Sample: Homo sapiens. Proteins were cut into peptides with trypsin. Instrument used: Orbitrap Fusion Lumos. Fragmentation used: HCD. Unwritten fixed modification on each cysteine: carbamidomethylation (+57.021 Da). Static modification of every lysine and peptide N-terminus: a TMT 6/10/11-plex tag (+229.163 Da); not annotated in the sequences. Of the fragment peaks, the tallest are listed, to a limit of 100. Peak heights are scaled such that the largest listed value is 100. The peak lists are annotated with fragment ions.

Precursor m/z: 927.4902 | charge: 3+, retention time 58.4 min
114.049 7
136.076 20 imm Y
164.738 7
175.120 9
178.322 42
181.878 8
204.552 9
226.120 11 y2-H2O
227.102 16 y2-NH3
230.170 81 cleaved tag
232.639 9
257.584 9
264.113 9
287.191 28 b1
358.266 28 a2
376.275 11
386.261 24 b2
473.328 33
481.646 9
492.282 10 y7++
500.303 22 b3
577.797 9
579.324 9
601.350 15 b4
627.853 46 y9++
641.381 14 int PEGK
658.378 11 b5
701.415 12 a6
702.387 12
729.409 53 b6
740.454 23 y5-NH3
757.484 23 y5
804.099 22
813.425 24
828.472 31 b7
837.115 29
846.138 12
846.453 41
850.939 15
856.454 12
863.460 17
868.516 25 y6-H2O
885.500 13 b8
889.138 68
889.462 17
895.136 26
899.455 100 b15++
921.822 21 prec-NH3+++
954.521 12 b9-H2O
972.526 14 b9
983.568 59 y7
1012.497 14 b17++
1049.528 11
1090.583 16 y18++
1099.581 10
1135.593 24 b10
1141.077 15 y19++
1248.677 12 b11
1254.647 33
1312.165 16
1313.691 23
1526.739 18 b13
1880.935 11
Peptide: GVNTGAVGSYIYDRDPEGKVQP
Chance of being right: 0.99
Modified residues: only the fixed ones
Formula: C117[13C]8H196N30[15N]2O39
From protein: Cysteine-rich protein 2 (CRIP2, P52943)
Species: Homo sapiens
Precursor neutral mass: 2779.449 Da
Order not fixed by the main ion series: Y12-D13, R14-D15, P16-E17, G18-P22